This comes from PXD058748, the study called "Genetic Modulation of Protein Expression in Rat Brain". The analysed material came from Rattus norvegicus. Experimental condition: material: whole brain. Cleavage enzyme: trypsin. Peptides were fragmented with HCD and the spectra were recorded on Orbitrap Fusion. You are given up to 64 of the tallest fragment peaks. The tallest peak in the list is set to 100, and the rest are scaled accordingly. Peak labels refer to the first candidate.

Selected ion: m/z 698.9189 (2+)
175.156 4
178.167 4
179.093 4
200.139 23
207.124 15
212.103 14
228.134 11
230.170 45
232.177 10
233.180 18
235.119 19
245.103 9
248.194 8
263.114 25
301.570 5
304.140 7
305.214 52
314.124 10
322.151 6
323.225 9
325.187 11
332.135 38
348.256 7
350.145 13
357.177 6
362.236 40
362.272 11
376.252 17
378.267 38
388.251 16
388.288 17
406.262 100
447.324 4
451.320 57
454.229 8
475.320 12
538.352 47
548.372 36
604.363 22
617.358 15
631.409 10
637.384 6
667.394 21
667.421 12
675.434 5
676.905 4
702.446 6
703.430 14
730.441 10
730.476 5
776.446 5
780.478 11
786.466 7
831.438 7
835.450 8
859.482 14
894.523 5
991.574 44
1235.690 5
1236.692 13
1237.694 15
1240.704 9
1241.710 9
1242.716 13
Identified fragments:
451.320  y1+ +K[+304.2071]
538.352  y2+ +S
667.394  y3+ +E
780.478  y4+ +L
894.523  y5+ +N
991.574  y6+ +P
406.262  b1+ +[+304.2071]-T
617.358  b3+ +PN
730.441  b4+ +L
859.482  b5+ +E
378.267  a1+
475.320  a2+
702.446  a4+
325.187  PNL internal
357.177  NLE internal
454.229  PNLE internal
305.214  whole tag
Proposed sequence: [+304.2071]-TPNLESK[+304.2071]
Conf.: 0.99
PTMs: a TMTpro tag on the N-terminus and a TMTpro tag on K7; Error: +1.0 ppm; Intensity explained: 43%; Bonds covered: 6 of 6; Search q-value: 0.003; Precursor neutral mass: 1395.823 Da